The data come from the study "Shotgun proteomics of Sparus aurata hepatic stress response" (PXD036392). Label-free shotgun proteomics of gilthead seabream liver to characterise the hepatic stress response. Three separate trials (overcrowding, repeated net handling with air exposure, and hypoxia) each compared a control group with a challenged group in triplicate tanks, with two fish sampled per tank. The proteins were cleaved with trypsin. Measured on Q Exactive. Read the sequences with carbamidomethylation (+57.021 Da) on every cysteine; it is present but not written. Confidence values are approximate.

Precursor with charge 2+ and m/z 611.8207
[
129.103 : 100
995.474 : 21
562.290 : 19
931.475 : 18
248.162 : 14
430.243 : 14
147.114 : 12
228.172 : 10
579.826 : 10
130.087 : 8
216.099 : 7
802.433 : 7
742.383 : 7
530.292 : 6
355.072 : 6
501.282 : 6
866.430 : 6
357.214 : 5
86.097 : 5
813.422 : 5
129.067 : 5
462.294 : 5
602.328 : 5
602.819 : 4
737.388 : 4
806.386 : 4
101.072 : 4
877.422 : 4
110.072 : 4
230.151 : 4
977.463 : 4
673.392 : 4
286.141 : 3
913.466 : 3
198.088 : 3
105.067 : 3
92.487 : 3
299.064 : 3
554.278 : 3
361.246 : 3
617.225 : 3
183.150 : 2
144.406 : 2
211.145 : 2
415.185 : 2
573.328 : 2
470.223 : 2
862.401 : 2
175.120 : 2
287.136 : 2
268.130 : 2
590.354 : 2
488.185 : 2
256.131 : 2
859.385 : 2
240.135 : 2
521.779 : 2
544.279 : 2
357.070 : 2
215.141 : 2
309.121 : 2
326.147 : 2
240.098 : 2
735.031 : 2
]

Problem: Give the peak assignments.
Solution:
- 147.114: y1
- 248.162: y2
- 361.246: y3
- 462.294: y4
- 590.354: y5
- 737.388: y6
- 866.430: y7
- 995.474: y8
- 562.290: y9^2+
- 228.172: b2
- 357.214: b3
- 862.401: b7
- 129.103: y1-18
- 130.087: y1-17
- 230.151: y2-18
- 573.328: y5-17
- 673.392: y6-64
- 802.433: y7-64
- 931.475: y8-64
- 977.463: y8-18
- 530.292: y9-64^2+
- 211.145: b2-17
- 579.826: p-64^2+
- 602.819: p-18^2+
- 86.097: L/I immonium
- 101.072: Q immonium

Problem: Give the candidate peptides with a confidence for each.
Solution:
1. VKEEM[+15.9949]QTLTK	0.99

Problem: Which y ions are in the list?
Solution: y1, y2, y3, y4, y5, y6, y7, y8 and y9.

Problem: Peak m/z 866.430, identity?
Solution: mz=866.430; ion=y7; description=the last 7 residues (EMQTLTK), charge 1+